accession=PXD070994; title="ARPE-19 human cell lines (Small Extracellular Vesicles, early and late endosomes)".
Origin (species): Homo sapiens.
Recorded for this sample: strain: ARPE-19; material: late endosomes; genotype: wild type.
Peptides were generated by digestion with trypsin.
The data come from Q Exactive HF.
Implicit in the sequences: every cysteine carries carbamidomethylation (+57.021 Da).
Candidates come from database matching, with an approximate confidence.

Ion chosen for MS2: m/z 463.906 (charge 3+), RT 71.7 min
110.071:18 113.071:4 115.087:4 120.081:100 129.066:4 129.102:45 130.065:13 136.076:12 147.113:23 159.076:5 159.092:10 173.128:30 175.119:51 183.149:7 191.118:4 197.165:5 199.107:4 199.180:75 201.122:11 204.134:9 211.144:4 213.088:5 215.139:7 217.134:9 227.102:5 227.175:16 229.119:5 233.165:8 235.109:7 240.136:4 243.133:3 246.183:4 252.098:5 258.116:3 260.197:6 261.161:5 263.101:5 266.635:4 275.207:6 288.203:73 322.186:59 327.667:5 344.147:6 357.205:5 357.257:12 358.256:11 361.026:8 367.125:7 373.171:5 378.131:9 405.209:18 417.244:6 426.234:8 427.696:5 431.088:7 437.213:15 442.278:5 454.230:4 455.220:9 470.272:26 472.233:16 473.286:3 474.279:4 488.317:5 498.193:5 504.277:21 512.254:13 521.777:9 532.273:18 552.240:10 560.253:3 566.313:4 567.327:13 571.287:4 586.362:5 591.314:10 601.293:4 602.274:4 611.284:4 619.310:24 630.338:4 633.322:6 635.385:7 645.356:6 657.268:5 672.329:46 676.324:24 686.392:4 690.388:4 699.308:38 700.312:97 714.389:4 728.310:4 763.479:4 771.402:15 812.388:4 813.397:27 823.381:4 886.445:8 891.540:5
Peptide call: ARLEPFGDVTER
Certainty: high, 90%
Elemental formula: C60H96N18O20; Monoisotopic mass: 1388.7048 Da; Explained intensity: 24%; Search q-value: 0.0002; From protein: Polypeptide N-acetylgalactosaminyltransferase 12 (GALNT12, Q8IXK2); Protein's organism: Homo sapiens; Observed mass: 1388.696 Da
Peaks accounted for: {"120.081": "immonium F", "175.119": "y1", "373.171": "int GDVT", "405.209": "y3", "442.278": "a4", "470.272": "b4", "504.277": "y4", "567.327": "b5", "601.293": "y5-H2O", "602.274": "y5-NH3", "619.310": "y5", "676.324": "y6", "714.389": "b6", "771.402": "b7", "823.381": "y7", "886.445": "b8"}